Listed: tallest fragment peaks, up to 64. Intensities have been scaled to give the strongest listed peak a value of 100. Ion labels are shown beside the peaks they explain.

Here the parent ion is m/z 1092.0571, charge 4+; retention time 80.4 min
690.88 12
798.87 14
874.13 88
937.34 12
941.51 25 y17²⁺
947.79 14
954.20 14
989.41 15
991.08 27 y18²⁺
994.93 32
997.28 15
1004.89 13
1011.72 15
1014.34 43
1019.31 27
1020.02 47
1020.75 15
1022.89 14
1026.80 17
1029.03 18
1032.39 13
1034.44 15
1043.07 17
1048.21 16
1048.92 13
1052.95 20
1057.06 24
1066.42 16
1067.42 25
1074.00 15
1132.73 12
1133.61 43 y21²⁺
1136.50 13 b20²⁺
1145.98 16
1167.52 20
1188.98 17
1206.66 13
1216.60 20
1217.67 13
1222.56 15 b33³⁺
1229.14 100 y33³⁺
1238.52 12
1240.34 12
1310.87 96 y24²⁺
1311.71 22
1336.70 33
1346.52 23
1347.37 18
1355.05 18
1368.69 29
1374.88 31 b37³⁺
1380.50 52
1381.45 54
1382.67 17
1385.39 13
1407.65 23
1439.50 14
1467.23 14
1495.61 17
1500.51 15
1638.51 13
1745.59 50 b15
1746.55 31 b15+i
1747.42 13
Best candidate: [Gln->pyro-Glu]-QQTPDKPSPNMFYIDPEKGDIVTVVSPALLDRETLENPK (0.90)
Molecular formula: C194H306N48O64S; Calculated monoisotopic mass: 4364.1886 Da; Intensity explained: 28%; Bond coverage: 8 of 38; Precursor neutral mass: 4364.199 Da

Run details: Cleaved with trypsin. The data were collected using CID fragmentation. Fragment masses are of low resolution, good to about 0.5 m/z.